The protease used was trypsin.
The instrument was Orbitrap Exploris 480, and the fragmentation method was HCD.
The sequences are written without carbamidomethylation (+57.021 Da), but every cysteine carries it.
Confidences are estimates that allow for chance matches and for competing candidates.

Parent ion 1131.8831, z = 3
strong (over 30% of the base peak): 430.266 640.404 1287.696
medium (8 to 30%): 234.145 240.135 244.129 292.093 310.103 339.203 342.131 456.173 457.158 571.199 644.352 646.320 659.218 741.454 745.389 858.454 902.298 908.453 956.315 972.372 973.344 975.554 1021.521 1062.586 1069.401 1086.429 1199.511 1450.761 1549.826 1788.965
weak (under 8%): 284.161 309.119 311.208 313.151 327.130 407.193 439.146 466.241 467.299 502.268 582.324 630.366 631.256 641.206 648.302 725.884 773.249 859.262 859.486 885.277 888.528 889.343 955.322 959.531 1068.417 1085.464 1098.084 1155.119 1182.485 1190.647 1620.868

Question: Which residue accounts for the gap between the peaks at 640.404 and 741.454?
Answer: Between the peaks lies a gap of 101.050, matching threonine (T), for which the residue mass is 101.048.

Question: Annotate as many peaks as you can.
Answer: 234.15 is y2, 430.27 is y4, 640.40 is y6, 741.45 is y7, 888.53 is y8, 975.55 is y9, 1062.59 is y10, 1190.65 is y11, 1287.70 is y12, 644.35 is y12^2+, 1450.76 is y13, 725.88 is y13^2+, 1549.83 is y14, 1620.87 is y15, 1788.97 is y17, 1098.08 is y20^2+, 327.13 is b3, 456.17 is b4, 571.20 is b5, 902.30 is b8, 973.34 is b9, 1086.43 is b10, 1199.51 is b11, 309.12 is b3-H2O, 310.10 is b3-NH3, 439.15 is b4-NH3, 641.21 is b6-NH3, 885.28 is b8-NH3, 955.32 is b9-H2O, 956.32 is b9-NH3, 1068.42 is b10-H2O, 1069.40 is b10-NH3, 1182.49 is b11-NH3, 240.14 is int(PAA), 244.13 is int(DK), 284.16 is int(PVS), 313.15 is int(PQS), 339.20 is int(PAAV), 342.13 is int(PDE), 407.19 is int(YDK), 457.16 is int(PDED), 502.27 is int(PAAVY), 648.30 is int(PQSSFT), 659.22 is int(PDEDSD)

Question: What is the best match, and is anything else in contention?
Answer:
* NPDEDSDEALIYDKPAAVYPQSSFTPIPVSK (99%)

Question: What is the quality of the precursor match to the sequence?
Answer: The error is -0.7 ppm relative to the theoretical m/z of 1131.8839.

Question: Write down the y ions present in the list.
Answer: y2, y4, y6, y7, y8, y9, y10, y11, y12, y13, y14, y15, y17 and y20.

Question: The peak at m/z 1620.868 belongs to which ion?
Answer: m/z 1620.868 corresponds to y15, i.e. the last 15 residues (AVYPQSSFTPIPVSK), charge 1+.

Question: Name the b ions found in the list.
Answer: b3, b4, b5, b8, b9, b10 and b11.